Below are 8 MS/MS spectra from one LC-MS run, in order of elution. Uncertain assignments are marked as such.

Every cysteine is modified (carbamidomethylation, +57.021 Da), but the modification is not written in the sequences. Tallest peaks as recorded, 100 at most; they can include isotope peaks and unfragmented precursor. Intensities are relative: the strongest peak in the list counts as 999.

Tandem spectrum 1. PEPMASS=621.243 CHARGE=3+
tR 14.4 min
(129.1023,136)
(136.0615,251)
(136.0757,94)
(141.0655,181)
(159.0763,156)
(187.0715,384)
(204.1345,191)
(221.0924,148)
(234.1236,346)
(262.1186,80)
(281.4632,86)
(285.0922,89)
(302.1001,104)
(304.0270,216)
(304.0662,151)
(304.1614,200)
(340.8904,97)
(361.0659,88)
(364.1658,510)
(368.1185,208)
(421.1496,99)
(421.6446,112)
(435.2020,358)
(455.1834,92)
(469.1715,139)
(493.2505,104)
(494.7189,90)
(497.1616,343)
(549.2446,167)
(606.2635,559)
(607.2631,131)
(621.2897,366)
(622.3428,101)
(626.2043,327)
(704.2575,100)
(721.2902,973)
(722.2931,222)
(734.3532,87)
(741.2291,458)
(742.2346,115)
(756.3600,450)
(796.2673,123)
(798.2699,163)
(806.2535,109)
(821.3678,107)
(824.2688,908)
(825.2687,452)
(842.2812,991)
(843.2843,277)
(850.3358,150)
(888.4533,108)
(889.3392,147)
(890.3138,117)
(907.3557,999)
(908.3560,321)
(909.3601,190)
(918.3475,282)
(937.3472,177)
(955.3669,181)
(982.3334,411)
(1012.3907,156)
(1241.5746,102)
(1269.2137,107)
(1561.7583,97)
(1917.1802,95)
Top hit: DDHEEDTIGEDGNACGK (0.99)
Modified residues: only the fixed ones
Matched intensity: 66%
Backbone bonds with an ion: 13 of 16
Fragment ions: 204.1345 y2; 364.1658 y3; 435.2020 y4; 549.2446 y5; 606.2635 y6; 721.2902 y7; 850.3358 y8; 907.3557 y9; 368.1185 b3; 497.1616 b4; 626.2043 b5; 741.2291 b6; 842.2812 b7; 421.6446 b7^2+; 955.3669 b8; 1012.3907 b9; 129.1023 y1-H2O; 704.2575 y7-NH3; 889.3392 y9-H2O; 824.2688 b7-H2O; 937.3472 b8-H2O; 159.0763 int. GE-CO; 187.0715 int. GE; 302.1001 int. GED; 607.2631 y6 13C; 722.2931 y7 13C; 742.2346 b6 13C; 825.2687 b7-H2O 13C; 843.2843 b7 13C; 908.3560 y9 13C; 909.3601 y9 13C2

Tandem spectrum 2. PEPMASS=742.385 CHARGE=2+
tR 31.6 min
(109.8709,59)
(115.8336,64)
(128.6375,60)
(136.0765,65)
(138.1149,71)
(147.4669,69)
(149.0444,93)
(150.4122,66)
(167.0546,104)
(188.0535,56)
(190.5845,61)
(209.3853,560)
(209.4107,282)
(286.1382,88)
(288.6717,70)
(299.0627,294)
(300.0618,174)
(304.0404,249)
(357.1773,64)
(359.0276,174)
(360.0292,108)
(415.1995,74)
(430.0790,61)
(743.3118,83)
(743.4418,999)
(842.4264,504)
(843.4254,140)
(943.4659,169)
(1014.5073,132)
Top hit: VADALATPPSGEEVK (0.90)
Modified residues: none
Matched intensity: 22%
Backbone bonds with an ion: 5 of 14
Fragment ions: 842.4264 y8; 943.4659 y9; 1014.5073 y10; 286.1382 b3; 357.1773 b4; 843.4254 y8 13C

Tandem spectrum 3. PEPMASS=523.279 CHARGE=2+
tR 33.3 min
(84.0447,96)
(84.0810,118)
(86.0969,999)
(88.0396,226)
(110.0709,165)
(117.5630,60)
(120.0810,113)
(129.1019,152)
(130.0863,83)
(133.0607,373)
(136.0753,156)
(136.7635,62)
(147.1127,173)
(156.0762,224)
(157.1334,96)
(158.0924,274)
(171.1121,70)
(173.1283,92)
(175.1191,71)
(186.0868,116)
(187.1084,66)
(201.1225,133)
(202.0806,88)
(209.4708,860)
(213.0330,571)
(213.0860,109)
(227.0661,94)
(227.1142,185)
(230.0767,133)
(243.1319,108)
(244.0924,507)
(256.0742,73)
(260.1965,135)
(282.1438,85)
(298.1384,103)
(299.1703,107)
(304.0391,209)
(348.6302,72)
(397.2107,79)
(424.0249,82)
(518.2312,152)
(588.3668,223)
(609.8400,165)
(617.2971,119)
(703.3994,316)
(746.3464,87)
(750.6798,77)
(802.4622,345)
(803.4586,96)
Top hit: DQVDSLQLK (0.99)
Modified residues: none
Matched intensity: 39%
Backbone bonds with an ion: 5 of 8
Fragment ions: 147.1127 y1; 260.1965 y2; 588.3668 y5; 703.3994 y6; 802.4622 y7; 244.0924 b2; 129.1019 y1-H2O; 130.0863 y1-NH3; 227.0661 b2-NH3; 88.0396 a1; 84.0447 immonium Q-NH3; 84.0810 immonium K-NH3; 86.0969 immonium L/I; 803.4586 y7 13C

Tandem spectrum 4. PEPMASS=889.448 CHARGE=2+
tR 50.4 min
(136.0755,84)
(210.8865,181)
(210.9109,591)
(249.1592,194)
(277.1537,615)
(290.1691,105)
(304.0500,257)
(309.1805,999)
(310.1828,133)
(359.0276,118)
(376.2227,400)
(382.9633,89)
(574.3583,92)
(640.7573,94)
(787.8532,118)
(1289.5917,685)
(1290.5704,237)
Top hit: LYVIPEQEASVTEGDK (0.60) / something else (0.40)
Fragment ions: 1289.5917 y12; 277.1537 b2; 376.2227 b3; 249.1592 a2; 136.0755 immonium Y

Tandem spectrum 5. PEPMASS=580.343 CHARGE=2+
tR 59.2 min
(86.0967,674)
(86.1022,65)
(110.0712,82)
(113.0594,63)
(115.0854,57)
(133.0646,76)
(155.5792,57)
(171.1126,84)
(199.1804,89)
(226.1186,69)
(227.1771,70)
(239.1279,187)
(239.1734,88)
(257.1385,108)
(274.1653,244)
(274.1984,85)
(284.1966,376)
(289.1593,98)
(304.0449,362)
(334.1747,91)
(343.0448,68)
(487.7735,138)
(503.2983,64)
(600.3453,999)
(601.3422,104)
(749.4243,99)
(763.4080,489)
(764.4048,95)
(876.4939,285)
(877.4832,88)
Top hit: GLILYPATVGR (0.99)
Modified residues: none
Matched intensity: 59%
Backbone bonds with an ion: 5 of 10
Fragment ions: 503.2983 y5; 600.3453 y6; 763.4080 y7; 876.4939 y8; 171.1126 b2; 284.1966 b3; 199.1804 int. LI-CO; 227.1771 int. LI; 86.0967 immonium L/I; 764.4048 y7 13C

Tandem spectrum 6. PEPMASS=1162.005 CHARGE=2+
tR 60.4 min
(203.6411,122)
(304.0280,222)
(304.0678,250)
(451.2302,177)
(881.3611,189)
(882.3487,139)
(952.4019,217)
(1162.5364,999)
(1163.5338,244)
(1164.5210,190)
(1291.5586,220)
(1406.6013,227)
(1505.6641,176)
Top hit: GLEGGAADM[+15.9949]VDEPLAGEEDFER (0.90)
Modified residues: oxidation on M9
Matched intensity: 36%
Backbone bonds with an ion: 6 of 21
Fragment ions: 451.2302 y3; 881.3611 y7; 952.4019 y8; 1291.5586 y11; 1406.6013 y12; 1505.6641 y13

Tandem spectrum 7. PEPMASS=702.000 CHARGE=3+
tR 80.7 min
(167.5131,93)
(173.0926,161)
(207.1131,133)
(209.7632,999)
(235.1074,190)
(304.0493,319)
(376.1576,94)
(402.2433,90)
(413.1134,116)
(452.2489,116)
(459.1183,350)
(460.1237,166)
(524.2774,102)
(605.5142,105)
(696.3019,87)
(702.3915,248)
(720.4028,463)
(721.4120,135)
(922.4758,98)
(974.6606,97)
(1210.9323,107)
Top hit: DEYAQIDFTVSDPVVSYR (0.60) / something else (0.40)
Fragment ions: 524.2774 y4; 720.4028 y6; 922.4758 y8; 721.4120 y6 13C

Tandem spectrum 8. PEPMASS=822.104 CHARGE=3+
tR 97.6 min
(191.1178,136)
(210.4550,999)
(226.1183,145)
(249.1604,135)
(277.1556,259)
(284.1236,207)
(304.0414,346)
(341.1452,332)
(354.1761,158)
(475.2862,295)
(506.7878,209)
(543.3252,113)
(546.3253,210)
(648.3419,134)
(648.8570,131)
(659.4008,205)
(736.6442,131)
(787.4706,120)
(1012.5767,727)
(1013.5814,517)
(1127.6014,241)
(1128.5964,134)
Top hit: YILNFVASGFGPADPQQLASLQK (0.90)
Modified residues: none
Matched intensity: 68%
Backbone bonds with an ion: 8 of 22
Fragment ions: 475.2862 y4; 546.3253 y5; 659.4008 y6; 787.4706 y7; 1012.5767 y9; 506.7878 y9^2+; 1127.6014 y10; 648.3419 y12^2+; 277.1556 b2; 249.1604 a2; 226.1183 int. PQ; 284.1236 int. PAD; 341.1452 int. DPQ; 354.1761 int. PQQ; 1013.5814 y9 13C; 1128.5964 y10 13C

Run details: organism=Toxoplasma gondii. enzyme=trypsin. Recorded on Q Exactive HF.